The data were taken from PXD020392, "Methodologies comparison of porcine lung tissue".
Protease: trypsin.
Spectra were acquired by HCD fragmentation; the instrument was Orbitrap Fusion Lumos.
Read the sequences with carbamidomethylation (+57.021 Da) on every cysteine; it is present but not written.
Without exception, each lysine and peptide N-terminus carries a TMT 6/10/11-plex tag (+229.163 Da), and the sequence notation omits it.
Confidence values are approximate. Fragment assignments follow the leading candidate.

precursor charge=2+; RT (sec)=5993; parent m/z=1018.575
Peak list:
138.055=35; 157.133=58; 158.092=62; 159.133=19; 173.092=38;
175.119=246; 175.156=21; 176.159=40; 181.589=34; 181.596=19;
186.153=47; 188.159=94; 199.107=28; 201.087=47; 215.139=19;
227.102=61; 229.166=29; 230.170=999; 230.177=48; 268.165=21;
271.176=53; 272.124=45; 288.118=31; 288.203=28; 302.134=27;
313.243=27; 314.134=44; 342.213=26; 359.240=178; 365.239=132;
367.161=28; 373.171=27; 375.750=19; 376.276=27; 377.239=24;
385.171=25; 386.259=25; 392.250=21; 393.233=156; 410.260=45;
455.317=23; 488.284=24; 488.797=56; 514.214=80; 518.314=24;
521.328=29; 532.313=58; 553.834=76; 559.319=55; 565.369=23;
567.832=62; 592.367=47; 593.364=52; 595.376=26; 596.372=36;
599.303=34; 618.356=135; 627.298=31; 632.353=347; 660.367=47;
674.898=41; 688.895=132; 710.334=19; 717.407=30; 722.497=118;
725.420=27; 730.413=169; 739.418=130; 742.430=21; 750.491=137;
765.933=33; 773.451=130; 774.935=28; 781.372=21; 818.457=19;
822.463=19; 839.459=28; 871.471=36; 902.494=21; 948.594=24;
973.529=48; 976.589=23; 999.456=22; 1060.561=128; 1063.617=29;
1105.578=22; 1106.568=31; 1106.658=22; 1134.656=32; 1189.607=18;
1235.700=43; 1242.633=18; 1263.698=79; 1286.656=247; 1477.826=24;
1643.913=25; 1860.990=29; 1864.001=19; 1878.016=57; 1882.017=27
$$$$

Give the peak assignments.
158.09 → y1-NH3
173.09 → internal-TA
175.12 → y1
199.11 → internal-PE-CO
201.09 → internal-AE
215.14 → internal-LT
227.10 → internal-PE
230.17 → tag ion
271.18 → y2-NH3
272.12 → internal-AEA
288.12 → internal-ESA
288.20 → y2
302.13 → internal-TAE
314.13 → internal-PES
342.21 → y3-NH3
359.24 → y3
365.24 → a1
373.17 → internal-TAEA
385.17 → internal-PESA
393.23 → b1
455.32 → internal-KP
488.28 → y4
514.21 → internal-PESAE
559.32 → y5
627.30 → internal-PESAEL
632.35 → b7 2+
660.37 → y6
688.90 → b8 2+
722.50 → a2
730.41 → b9-H2O 2+
739.42 → b9 2+
750.49 → b2
765.93 → b10-H2O 2+
773.45 → y7
774.94 → b10 2+
822.46 → y13 2+
839.46 → b11 2+
902.49 → y8
948.59 → a4
973.53 → y9
976.59 → b4
1060.56 → y10
1063.62 → b5
1106.66 → a6
1134.66 → b6
1189.61 → y11
1235.70 → a7
1263.70 → b7
1286.66 → y12
1477.83 → b9
1643.91 → y13

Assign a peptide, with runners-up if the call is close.
1. YKPESAELTAEAIR	99%